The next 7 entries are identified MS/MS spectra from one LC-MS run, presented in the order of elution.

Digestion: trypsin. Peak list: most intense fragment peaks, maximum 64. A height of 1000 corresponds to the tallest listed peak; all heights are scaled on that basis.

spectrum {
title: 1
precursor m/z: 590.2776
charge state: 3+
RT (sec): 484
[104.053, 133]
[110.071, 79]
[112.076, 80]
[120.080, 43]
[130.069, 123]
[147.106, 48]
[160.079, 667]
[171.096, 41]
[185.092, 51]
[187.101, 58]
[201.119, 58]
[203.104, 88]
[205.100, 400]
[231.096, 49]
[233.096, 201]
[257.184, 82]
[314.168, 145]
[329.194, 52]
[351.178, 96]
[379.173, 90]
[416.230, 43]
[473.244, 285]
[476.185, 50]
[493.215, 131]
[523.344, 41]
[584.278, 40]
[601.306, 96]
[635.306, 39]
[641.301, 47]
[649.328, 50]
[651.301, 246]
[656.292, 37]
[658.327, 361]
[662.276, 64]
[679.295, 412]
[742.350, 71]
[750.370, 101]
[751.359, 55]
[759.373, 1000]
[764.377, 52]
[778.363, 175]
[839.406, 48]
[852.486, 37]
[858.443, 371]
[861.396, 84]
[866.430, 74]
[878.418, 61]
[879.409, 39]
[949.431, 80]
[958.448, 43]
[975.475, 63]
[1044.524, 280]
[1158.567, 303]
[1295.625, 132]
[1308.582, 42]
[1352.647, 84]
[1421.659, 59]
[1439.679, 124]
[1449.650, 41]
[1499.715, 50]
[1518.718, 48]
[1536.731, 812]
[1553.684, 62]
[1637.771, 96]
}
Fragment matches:
y3 +GPR: 329.194
y4 +S: 416.230
y5 +G: 473.244
y6 +Q: 601.306
y7 +G: 658.327
y8 +T: 759.373
y9 +V: 858.443
y10 +W: 1044.524
y11 +N: 1158.567
y12 +H: 1295.625
y13 +G: 1352.647
y14 +S: 1439.679
y15 +P: 1536.731
y16 +T: 1637.771
b2 +MT: 233.096
y7-NH3: 641.301
y8-NH3: 742.350
y14-H2O: 1421.659
y15-H2O: 1518.718
a2: 205.100
parent-H2O^3: 584.278
internal-PS: 185.092
internal-PSGH: 379.173
internal-PSGHN: 493.215
internal-PSGHNW: 679.295
immonium M: 104.053
immonium H: 110.071
Sequences that fit:
1) MTPSGHNWVTGQGSGPR: 99%
Elemental formula: C74H113N25O24S
Residues the ladder does not order: G15-R17

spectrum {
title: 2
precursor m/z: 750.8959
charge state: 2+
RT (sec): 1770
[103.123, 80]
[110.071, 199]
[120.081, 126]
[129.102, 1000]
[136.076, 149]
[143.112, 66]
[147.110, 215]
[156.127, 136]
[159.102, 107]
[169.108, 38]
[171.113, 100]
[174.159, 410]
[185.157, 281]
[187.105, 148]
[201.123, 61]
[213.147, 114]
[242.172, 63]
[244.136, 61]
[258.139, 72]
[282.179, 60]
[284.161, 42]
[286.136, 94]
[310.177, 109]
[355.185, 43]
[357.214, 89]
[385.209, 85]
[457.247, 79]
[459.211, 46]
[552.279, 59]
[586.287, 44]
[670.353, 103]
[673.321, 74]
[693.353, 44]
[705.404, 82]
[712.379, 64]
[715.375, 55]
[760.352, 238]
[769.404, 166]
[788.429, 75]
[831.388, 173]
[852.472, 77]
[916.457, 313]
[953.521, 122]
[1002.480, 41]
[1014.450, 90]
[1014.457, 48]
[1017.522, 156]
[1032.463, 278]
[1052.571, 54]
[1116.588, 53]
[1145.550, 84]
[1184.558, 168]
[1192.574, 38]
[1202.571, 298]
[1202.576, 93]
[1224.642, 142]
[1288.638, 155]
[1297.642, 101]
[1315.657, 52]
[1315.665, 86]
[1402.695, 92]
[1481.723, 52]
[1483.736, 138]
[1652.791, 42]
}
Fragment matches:
y6: 712.379
y7 +G: 769.404
y9 +TF: 1017.522
y10 +V: 1116.588
y12 +GD: 1288.638
b4: 385.209
y1-H2O: 129.102
y7-CH4SO: 705.404
y8-CH4SO: 852.472
y9-CH4SO: 953.521
y12-CH4SO: 1224.642
a4: 357.214
immonium H: 110.071
immonium F: 120.081
Sequences that fit:
1) VIGDVTFGPM[Oxidation]LAHK: 90%
Elemental formula: C68H109N17O19S
Residues the ladder does not order: V1-I2, G3-D4, T6-F7, P9-K14

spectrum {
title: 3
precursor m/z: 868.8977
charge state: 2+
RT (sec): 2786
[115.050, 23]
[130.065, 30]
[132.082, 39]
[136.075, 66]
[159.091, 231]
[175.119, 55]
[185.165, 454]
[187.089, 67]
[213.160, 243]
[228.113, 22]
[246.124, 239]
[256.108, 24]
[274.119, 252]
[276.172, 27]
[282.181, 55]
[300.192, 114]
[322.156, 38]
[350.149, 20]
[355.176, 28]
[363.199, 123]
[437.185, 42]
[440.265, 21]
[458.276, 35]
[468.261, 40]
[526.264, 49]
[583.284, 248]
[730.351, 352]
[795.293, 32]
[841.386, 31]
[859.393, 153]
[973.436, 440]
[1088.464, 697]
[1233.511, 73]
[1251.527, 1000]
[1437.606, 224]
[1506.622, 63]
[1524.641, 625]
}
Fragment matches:
y1 +R: 175.119
y3 +ST: 363.199
y4 +Y: 526.264
y5 +G: 583.284
y6 +F: 730.351
y7 +E: 859.393
y8 +N: 973.436
y9 +D: 1088.464
y10 +Y: 1251.527
y11 +W: 1437.606
y12 +S: 1524.641
b2 +LV: 213.160
b3 +S: 300.192
y7-H2O: 841.386
y10-H2O: 1233.511
y12-H2O: 1506.622
b3-H2O: 282.181
b4-H2O: 468.261
a2: 185.165
internal-SW-CO: 246.124
internal-SW-H2O: 256.108
internal-SW: 274.119
internal-WY-CO: 322.156
internal-WY: 350.149
internal-SWY: 437.185
immonium Y: 136.075
immonium W: 159.091
Sequences that fit:
1) LVSWYDNEFGYSTR: 99%
Elemental formula: C80H109N19O25
Residues the ladder does not order: L1-V2, S12-T13

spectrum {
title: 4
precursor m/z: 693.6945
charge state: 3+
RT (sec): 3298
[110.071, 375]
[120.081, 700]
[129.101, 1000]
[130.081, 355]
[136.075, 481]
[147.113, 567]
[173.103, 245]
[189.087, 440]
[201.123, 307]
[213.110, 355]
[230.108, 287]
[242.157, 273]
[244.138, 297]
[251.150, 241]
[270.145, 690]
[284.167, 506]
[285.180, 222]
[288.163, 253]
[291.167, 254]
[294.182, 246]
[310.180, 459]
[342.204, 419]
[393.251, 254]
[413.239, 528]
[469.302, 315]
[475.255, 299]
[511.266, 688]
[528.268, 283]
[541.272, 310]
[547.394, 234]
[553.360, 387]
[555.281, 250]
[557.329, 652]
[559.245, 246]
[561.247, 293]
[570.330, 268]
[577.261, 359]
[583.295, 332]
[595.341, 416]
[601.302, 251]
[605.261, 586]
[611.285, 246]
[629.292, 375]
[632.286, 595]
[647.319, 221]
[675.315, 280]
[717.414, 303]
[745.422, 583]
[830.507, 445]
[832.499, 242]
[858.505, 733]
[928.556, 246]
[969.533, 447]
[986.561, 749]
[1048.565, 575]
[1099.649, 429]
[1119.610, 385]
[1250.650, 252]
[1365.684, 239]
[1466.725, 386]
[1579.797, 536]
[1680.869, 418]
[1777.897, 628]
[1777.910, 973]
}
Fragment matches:
y1 +K: 147.113
y5: 557.329
y7 +FK: 832.499
y9 +TD: 1048.565
y10 +A: 1119.610
y11 +M: 1250.650
y12 +D: 1365.684
y13 +T: 1466.725
y14 +L: 1579.797
y15 +T: 1680.869
y16 +P: 1777.910
b2 +ST: 189.087
y1-H2O: 129.101
y2-NH3: 201.123
b6-H2O: 595.341
internal-TIPT: 413.239
internal-PTLTD: 528.268
immonium F: 120.081
Sequences that fit:
1) STIPTLTDMATDFKPELAK: 99%
Elemental formula: C92H151N21O31S
Residues the ladder does not order: S1-T2, T11-D12, F13-K14, P15-A18

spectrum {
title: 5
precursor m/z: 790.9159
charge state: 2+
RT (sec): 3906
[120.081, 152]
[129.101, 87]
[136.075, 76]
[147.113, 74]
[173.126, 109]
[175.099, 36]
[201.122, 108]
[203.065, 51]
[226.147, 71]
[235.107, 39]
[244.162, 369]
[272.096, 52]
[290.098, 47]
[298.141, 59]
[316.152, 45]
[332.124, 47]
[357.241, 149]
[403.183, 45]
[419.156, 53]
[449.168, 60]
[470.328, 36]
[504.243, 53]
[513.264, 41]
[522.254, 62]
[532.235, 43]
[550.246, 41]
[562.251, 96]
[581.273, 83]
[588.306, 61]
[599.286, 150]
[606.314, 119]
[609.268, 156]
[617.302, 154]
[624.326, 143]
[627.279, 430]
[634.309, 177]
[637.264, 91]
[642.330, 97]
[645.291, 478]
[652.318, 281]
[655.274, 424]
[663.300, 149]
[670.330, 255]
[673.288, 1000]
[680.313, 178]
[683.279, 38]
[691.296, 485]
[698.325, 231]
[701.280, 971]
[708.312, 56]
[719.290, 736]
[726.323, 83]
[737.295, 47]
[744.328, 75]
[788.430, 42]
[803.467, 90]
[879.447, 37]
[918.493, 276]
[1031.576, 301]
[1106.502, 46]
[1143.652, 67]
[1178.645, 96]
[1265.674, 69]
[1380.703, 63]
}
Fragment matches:
y1 +K: 147.113
y2 +P: 244.162
y4 +IL: 470.328
y7 +EGF: 803.467
y8 +D: 918.493
y9 +L: 1031.576
y10 +F: 1178.645
y11 +S: 1265.674
y12 +D: 1380.703
b2 +LS: 201.122
b3 +D: 316.152
b4 +S: 403.183
b5 +F: 550.246
y1-H2O: 129.101
b3-H2O: 298.141
b5-H2O: 532.235
a2: 173.126
a5: 522.254
internal-SDS: 290.098
internal-DEGF: 449.168
immonium F: 120.081
Sequences that fit:
1) LSDSFLDEGFILPK: 99%
Elemental formula: C74H113N15O23
Residues the ladder does not order: L1-S2, E8-F10

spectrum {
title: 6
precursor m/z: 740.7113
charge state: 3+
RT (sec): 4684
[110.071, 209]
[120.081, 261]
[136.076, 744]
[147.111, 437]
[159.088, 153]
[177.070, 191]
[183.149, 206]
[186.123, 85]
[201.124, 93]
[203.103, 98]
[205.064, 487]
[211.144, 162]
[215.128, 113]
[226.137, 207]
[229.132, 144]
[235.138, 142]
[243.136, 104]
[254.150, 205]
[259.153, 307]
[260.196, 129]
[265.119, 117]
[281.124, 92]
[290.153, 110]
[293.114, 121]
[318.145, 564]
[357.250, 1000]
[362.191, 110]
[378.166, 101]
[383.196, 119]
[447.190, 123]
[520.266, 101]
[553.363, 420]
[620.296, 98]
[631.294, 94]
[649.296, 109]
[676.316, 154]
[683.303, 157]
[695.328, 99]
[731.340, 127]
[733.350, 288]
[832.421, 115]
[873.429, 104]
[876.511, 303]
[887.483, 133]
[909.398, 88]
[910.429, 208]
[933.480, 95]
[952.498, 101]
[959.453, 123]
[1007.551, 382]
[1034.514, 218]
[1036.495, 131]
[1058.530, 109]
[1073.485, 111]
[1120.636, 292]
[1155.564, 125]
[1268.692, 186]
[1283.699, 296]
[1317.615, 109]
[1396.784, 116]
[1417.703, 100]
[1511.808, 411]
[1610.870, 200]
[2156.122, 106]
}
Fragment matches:
y1 +K: 147.111
y2 +L: 260.196
y3 +P: 357.250
y5 +PV: 553.363
y7 +HW: 876.511
y8 +M: 1007.551
y9 +L: 1120.636
y10 +Y: 1283.699
y11 +L: 1396.784
y12 +D: 1511.808
y13 +V: 1610.870
y14^2 +Y: 887.483
b2 +M[Oxidation]G: 205.064
b3 +L: 318.145
b4 +E: 447.190
b3-CH4SO: 254.150
b4-CH4SO: 383.196
b8-CH4SO: 873.429
b9-CH4SO: 1036.495
a2: 177.070
a3: 290.153
internal-PL-CO: 183.149
internal-PL: 211.144
internal-LE: 243.136
internal-EY-CO: 265.119
internal-EY: 293.114
internal-YVD: 378.166
internal-HWPV: 520.266
immonium H: 110.071
immonium Y: 136.076
Sequences that fit:
1) M[Oxidation]GLEYVDLYLMHWPVPLK: 99%
Elemental formula: C106H158N22O26S2
Residues the ladder does not order: M1-G2, H12-W13, P14-V15

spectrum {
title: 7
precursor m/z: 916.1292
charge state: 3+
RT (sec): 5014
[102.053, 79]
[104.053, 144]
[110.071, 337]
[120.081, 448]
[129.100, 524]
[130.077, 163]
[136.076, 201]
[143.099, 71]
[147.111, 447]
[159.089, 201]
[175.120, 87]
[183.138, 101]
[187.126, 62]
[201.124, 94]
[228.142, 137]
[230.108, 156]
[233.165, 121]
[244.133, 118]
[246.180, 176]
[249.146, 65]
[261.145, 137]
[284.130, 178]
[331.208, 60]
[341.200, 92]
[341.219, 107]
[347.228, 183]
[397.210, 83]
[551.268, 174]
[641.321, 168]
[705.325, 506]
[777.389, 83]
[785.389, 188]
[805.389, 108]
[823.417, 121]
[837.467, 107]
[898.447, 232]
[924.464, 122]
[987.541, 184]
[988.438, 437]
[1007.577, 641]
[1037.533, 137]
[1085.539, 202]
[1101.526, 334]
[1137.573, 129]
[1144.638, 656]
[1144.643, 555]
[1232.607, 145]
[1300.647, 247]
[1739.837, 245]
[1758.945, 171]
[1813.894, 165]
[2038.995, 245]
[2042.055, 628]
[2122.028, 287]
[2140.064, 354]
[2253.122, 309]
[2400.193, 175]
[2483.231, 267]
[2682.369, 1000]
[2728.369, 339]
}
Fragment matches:
y1 +K: 147.111
y2 +V: 246.180
y3 +T: 347.228
y7: 837.467
y9 +GL: 1007.577
y10 +H: 1144.638
y15: 1758.945
y18 +PAD: 2042.055
b7: 705.325
b10 +PAD: 988.438
b11 +L: 1101.526
b11^2: 551.268
b16: 1739.837
b19 +GLE: 2038.995
b21 +TL: 2253.122
b22 +F: 2400.193
b24^2 +TV: 1300.647
b11-CH4SO: 1037.533
b20-H2O: 2122.028
b23-H2O: 2483.231
internal-TV: 201.124
internal-PADL: 397.210
immonium M: 104.053
immonium H: 110.071
immonium F: 120.081
Sequences that fit:
1) KGSM[Oxidation]ADVPADLMEQIHGLETLFTVK: 90%
Elemental formula: C120H196N30O39S2
Residues the ladder does not order: K1-V7, P8-D10, M12-I15, G17-L18, T20-L21